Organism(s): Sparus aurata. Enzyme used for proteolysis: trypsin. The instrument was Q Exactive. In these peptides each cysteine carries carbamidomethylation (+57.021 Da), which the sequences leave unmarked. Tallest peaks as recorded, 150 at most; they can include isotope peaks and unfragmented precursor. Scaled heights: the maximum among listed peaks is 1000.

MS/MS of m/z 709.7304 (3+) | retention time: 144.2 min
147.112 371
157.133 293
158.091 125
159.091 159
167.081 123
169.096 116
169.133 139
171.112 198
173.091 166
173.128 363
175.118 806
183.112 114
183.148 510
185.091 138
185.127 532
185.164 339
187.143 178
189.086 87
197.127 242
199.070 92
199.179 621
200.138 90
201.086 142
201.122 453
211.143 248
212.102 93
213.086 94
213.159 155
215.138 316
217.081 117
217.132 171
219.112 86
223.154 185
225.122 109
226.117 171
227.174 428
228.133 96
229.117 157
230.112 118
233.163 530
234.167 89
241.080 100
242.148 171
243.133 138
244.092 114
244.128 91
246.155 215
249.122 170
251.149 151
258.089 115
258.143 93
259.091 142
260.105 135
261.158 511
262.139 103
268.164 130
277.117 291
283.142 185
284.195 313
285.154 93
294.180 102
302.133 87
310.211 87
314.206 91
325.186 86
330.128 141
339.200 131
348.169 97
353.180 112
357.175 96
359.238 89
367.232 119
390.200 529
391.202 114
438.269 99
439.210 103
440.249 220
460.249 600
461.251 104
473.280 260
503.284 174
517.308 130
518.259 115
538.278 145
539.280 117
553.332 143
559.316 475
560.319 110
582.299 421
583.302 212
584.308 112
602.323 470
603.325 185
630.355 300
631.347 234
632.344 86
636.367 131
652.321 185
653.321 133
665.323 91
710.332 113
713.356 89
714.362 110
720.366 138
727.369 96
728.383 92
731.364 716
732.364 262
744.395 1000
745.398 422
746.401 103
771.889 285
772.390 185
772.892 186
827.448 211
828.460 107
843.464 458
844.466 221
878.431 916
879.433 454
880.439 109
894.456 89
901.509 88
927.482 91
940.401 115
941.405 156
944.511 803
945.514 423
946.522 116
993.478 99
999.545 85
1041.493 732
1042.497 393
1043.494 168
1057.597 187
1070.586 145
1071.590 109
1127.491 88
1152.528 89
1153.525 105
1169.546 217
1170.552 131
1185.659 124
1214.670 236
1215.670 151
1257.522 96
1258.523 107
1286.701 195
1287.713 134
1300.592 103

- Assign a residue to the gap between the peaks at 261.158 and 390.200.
  Taking the difference yields 129.042, in agreement with glutamate (E), residue mass 129.043.

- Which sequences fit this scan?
  LFEIQPITGAITVNAVGLDR (firm)

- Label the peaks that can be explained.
  744.395 (y7) | 175.118 (y1) | 944.511 (y9) | 460.249 (y4) | 233.163 (a2) | 390.200 (b3) | 261.158 (b2) | 559.316 (y5) | 843.464 (y8) | 945.514 (y9 isotope) | 745.398 (y7 isotope) | 630.355 (y6) | 631.347 (b5) | 844.466 (y8 isotope) | 440.249 (internal QPIT) | 1286.701 (y13) | 1057.597 (y10) | 503.284 (b4) | 242.148 (internal GAI) | 1070.586 (b10) | 553.332 (internal PITGAI) | 1287.713 (y13 isotope) | 339.200 (internal IQP) | 158.091 (y1-NH3) | 1185.659 (y12) | 230.112 (internal TGA) | 946.522 (y9 2nd isotope) | 518.259 (internal FEIQ) | 391.202 (b3 isotope) | 560.319 (y5 isotope) | 1071.590 (b10 isotope) | 461.251 (y4 isotope) | 746.401 (y7 2nd isotope) | 727.369 (y7-NH3) | 228.133 (internal AVG) | 285.154 (internal VNA) | 212.102 (internal TGA-H2O) | 927.482 (y9-NH3) | 314.206 (internal ITV) | 234.167 (a2 isotope) | 632.344 (b5 isotope) | 999.545 (b9)

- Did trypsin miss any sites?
  No, none.